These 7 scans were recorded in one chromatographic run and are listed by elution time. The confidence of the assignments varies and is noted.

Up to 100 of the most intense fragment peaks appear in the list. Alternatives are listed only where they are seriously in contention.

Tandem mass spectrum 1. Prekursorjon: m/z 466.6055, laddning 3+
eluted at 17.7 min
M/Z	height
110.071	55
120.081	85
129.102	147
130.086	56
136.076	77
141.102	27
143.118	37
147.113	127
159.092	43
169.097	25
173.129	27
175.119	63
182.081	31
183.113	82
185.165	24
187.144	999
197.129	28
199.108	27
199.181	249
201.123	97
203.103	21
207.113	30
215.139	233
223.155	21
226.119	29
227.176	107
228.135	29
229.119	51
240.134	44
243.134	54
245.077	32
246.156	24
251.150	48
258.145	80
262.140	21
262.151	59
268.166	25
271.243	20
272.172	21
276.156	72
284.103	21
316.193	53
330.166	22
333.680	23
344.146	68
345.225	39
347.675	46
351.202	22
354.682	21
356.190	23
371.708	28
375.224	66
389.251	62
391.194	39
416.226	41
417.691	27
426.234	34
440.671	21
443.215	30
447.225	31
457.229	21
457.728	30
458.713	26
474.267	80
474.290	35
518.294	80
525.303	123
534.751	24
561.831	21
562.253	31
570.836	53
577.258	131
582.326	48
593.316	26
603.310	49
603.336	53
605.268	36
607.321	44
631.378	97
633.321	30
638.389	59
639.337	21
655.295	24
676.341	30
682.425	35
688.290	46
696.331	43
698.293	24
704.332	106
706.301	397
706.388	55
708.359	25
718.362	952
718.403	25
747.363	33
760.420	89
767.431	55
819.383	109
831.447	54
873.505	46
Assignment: KEPAVLELEGK[+57.0215]K (fair)
Peaks accounted for: 147.11 [y(1)], 389.25 [y(3)], 518.29 [y(4)], 631.38 [y(5)], 316.19 [y(5)(2+)], 760.42 [y(6)], 873.51 [y(7)], 570.84 [y(10)(2+)], 258.15 [b(2)], 426.23 [b(4)], 525.30 [b(5)], 638.39 [b(6)], 767.43 [b(7)], 129.10 [y(1)-18], 130.09 [y(1)-17], 371.71 [y(6)-18(2+)], 561.83 [y(10)-18(2+)], 240.13 [b(2)-18], 169.10 [b(3)-18(2+)]

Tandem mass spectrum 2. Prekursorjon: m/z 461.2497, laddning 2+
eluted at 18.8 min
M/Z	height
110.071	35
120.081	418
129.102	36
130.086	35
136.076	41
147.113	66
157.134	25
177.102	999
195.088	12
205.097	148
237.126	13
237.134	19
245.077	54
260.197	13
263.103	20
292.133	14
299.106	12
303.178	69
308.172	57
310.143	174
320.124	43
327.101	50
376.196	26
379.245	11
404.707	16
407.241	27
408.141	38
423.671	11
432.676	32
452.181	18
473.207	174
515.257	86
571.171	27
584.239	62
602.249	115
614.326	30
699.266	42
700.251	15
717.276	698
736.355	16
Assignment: IGHVPDQR (good)
Elemental formula: C39H64N14O12
Monoisotopic mass: 920.4828 Da
Termini: one end was not made by the enzyme
Peaks accounted for: 303.18 [y(2)], 515.26 [y(4)], 614.33 [y(5)], 376.20 [y(6)(2+)], 404.71 [y(7)(2+)], 308.17 [b(3)], 407.24 [b(4)], 379.25 [a(4)], 110.07 [immonium H]

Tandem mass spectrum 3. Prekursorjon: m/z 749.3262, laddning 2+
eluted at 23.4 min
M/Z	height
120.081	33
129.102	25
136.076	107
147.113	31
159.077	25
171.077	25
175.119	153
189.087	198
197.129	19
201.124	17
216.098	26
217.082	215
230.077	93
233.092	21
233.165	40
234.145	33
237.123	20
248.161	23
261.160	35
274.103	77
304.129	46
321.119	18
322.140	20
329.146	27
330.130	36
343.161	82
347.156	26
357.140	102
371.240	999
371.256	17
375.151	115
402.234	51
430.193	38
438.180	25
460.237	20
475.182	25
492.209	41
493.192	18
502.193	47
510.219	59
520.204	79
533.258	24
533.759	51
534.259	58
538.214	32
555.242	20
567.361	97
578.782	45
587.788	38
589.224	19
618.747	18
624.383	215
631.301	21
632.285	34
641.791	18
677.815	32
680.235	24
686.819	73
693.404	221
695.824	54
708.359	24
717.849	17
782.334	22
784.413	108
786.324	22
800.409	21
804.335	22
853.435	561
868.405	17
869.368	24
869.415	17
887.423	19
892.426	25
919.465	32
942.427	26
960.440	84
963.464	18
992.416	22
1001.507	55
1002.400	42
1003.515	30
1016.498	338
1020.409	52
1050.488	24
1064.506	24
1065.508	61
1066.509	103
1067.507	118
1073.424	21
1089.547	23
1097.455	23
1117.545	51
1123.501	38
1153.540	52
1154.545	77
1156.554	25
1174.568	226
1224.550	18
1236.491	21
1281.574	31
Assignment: SEGTYC[+57.0215]C[+57.0215]GP[+15.9949]VPVR (speculative)
Peaks accounted for: 175.12 [y(1)], 371.24 [y(3)], 800.41 [y(7)], 960.44 [y(8)], 1123.50 [y(9)], 1224.55 [y(10)], 1281.57 [y(11)], 217.08 [b(2)], 274.10 [b(3)], 375.15 [b(4)], 538.21 [b(5)], 632.29 [y(11)-18(2+)], 357.14 [b(4)-18], 520.20 [b(5)-18], 680.24 [b(6)-18], 189.09 [a(2)], 347.16 [a(4)], 510.22 [a(5)], 304.13 [internal-GTY-18], 322.14 [internal-GTY], 136.08 [immonium Y]

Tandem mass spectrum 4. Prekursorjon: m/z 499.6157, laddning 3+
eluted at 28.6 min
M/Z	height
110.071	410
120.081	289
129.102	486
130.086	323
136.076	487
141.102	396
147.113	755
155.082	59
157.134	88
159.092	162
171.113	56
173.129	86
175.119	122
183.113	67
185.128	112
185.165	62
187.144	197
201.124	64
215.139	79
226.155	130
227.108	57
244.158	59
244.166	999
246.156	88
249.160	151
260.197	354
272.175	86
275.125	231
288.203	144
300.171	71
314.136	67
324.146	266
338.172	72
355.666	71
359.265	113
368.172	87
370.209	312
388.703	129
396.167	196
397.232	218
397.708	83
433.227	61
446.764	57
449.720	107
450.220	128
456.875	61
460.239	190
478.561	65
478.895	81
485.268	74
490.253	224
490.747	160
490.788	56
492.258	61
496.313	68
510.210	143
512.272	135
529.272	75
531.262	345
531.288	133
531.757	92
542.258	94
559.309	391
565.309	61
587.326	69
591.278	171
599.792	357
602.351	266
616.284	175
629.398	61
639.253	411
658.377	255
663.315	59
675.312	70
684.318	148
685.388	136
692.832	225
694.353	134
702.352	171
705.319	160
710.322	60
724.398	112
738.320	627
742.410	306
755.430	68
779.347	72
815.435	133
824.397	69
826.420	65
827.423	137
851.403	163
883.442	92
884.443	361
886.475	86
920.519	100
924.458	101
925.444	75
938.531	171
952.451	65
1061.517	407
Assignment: K[+57.0215]TLLGDGPVVTDPK (fair); else KTLLGD[+57.0215]GPVVTDPK (speculative)
Peaks accounted for (top candidate): 147.11 [y(1)], 244.17 [y(2)], 460.24 [y(4)], 559.31 [y(5)], 658.38 [y(6)], 755.43 [y(7)], 685.39 [b(6)], 742.41 [b(7)], 938.53 [b(9)], 129.10 [y(1)-18], 130.09 [y(1)-17], 226.16 [y(2)-18], 496.31 [b(4)-17], 724.40 [b(7)-18], 920.52 [b(9)-18], 314.14 [internal-TDP], 512.27 [internal-PVVTD]

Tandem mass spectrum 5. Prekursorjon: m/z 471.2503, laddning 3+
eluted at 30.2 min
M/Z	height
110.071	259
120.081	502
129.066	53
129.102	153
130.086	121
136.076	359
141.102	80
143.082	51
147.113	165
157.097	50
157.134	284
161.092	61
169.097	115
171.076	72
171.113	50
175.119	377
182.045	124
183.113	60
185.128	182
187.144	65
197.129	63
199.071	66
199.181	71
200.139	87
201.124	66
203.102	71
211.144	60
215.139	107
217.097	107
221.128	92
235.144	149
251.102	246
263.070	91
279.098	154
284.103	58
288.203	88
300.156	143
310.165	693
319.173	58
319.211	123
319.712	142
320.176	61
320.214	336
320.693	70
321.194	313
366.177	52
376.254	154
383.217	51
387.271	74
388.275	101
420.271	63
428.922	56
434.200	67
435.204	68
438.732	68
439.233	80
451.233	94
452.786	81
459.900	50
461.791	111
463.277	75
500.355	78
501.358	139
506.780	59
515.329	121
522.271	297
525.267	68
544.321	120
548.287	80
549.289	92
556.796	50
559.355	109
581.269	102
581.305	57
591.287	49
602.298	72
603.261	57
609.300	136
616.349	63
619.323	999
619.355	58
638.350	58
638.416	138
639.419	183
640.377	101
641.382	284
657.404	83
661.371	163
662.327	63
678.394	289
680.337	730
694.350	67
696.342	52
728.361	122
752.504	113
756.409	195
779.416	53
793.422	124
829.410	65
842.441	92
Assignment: VEHGSVALPAIM[+31.9898]R (good)
Elemental formula: C60H102N18O19S
Monoisotopic mass: 1410.7289 Da
Peaks accounted for: 175.12 [y(1)], 451.23 [y(3)], 522.27 [y(4)], 619.32 [y(5)], 310.17 [y(5)(2+)], 366.18 [b(3)], 609.30 [b(6)], 680.34 [b(7)], 793.42 [b(8)], 602.30 [y(5)-17], 591.29 [b(6)-18], 662.33 [b(7)-18], 201.12 [a(2)], 581.31 [a(6)], 110.07 [immonium H]

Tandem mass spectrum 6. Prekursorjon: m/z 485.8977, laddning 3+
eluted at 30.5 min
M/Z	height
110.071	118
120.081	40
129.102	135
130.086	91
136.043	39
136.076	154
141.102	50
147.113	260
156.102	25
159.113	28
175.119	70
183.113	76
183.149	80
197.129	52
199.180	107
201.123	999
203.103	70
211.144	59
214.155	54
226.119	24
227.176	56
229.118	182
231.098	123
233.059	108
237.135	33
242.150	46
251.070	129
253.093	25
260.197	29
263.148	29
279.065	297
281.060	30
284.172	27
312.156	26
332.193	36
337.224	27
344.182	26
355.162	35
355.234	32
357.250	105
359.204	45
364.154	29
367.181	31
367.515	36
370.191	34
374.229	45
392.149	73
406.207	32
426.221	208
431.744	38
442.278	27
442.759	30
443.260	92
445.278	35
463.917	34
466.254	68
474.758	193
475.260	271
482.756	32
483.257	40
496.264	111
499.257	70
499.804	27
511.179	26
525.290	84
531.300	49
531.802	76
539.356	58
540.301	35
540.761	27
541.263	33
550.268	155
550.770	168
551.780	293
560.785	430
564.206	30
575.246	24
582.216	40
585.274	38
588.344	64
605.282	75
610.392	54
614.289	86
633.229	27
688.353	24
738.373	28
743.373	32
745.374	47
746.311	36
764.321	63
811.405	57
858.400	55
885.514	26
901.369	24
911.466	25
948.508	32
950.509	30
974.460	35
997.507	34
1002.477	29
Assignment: DLEEDH[+15.9949]AC[+57.0215]IPIK (speculative); else DLEEDHAC[+57.0215]IP[+15.9949]IK (speculative)
Peaks accounted for (top candidate): 147.11 [y(1)], 260.20 [y(2)], 357.25 [y(3)], 614.29 [y(10)(2+)], 229.12 [b(2)], 129.10 [y(1)-18], 130.09 [y(1)-17], 540.76 [y(9)-18(2+)], 605.28 [y(10)-18(2+)], 201.12 [a(2)], 110.07 [immonium H], 541.26 [y(9)-18(2+) 13C]

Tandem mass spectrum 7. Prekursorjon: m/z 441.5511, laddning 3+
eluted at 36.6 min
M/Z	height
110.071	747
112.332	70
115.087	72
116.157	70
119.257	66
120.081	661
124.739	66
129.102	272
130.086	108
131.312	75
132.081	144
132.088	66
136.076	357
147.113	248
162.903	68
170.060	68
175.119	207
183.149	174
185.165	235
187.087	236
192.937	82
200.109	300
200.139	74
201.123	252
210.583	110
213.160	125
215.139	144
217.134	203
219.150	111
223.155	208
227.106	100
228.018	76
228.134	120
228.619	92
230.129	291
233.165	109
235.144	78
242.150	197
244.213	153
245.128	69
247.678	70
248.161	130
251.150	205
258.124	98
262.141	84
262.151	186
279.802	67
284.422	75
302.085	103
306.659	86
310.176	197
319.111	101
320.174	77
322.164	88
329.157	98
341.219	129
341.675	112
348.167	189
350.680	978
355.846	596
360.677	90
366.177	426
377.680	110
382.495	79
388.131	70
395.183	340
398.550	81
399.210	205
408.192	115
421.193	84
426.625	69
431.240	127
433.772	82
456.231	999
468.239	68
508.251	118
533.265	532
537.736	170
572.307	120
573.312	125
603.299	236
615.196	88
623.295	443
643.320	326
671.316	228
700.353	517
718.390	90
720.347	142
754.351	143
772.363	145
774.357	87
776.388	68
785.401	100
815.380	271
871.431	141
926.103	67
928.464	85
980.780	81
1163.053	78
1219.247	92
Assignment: AWHIDPFGHSR (firm)
Elemental formula: C61H83N19O15
Monoisotopic mass: 1321.6316 Da
Termini: one end was not made by the enzyme
Peaks accounted for: 175.12 [y(1)], 262.15 [y(2)], 399.21 [y(3)], 200.11 [y(3)(2+)], 456.23 [y(4)], 228.62 [y(4)(2+)], 603.30 [y(5)], 700.35 [y(6)], 350.68 [y(6)(2+)], 815.38 [y(7)], 408.19 [y(7)(2+)], 928.46 [y(8)], 533.27 [y(9)(2+)], 355.85 [y(9)(3+)], 258.12 [b(2)], 395.18 [b(3)], 623.30 [b(5)], 720.35 [b(6)], 360.68 [b(6)(2+)], 341.68 [y(6)-18(2+)], 230.13 [a(2)], 217.13 [internal-PF-28], 223.16 [internal-HI-28], 245.13 [internal-PF], 251.15 [internal-HI], 366.18 [internal-HID], 110.07 [immonium H], 120.08 [immonium F]

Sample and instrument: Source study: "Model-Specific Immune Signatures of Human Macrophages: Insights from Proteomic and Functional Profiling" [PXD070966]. The analysed material came from Homo sapiens. Conditions of this sample: material: PBMC-derived macrophages; treatment: untreated; time: 48 h; medium: RPMI-1640 with 5% human serum and M-CSF. The sample was digested using trypsin. Instrument = Orbitrap Exploris 480; fragmentation = HCD.